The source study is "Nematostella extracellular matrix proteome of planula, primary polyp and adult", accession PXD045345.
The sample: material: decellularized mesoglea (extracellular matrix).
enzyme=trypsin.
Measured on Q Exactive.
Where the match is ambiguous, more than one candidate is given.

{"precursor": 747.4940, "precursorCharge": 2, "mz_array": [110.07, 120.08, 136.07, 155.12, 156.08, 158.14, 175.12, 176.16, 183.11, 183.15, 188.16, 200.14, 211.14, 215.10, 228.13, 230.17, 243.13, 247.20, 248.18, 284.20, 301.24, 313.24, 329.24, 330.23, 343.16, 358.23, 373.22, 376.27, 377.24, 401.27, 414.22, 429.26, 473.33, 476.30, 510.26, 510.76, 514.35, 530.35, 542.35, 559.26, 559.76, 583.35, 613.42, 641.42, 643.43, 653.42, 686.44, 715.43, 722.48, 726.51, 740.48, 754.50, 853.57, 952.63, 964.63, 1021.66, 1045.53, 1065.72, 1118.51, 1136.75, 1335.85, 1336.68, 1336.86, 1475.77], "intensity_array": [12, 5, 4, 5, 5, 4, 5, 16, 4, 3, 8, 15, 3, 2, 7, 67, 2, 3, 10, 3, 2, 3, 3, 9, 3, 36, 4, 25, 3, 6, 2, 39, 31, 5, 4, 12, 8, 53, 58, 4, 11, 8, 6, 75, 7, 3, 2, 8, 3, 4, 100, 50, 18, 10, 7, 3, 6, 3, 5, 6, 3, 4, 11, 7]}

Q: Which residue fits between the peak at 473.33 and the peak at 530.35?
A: The spacing comes out at 57.02. That corresponds to glycine (G), residue mass 57.02.

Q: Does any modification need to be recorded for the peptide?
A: Yes. Modification list: a TMT 6/10/11-plex tag on the N-terminus and a TMT 6/10/11-plex tag on K10.

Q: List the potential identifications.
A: {"(+229.16)-QAIVIPIGPK(+229.16)": "firm, 99%"}

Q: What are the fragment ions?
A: 183.15 -> int(IP-28) | 211.14 -> int(IP) | 230.17 -> whole tag | 284.20 -> int(AIV) | 330.23 -> a1 | 358.23 -> b1 | 376.27 -> y1 | 401.27 -> a2 | 429.26 -> b2 | 473.33 -> y2 | 514.35 -> a3 | 530.35 -> y3 | 542.35 -> b3 | 613.42 -> a4 | 641.42 -> b4 | 643.43 -> y4 | 726.51 -> a5 | 740.48 -> y5 | 754.50 -> b5 | 853.57 -> y6 | 952.63 -> y7 | 964.63 -> b7 | 1021.66 -> b8 | 1065.72 -> y8 | 1136.75 -> y9

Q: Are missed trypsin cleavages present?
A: No missed cleavages.

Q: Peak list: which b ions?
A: b1, b2, b3, b4, b5, b7 and b8.

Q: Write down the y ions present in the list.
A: y1, y2, y3, y4, y5, y6, y7, y8 and y9.

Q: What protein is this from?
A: threonine--tRNA ligase (NEMVEDRAFT_v1g219591, A7SYN6), residues 456 to 465; it is shared, with other genes numbering 1.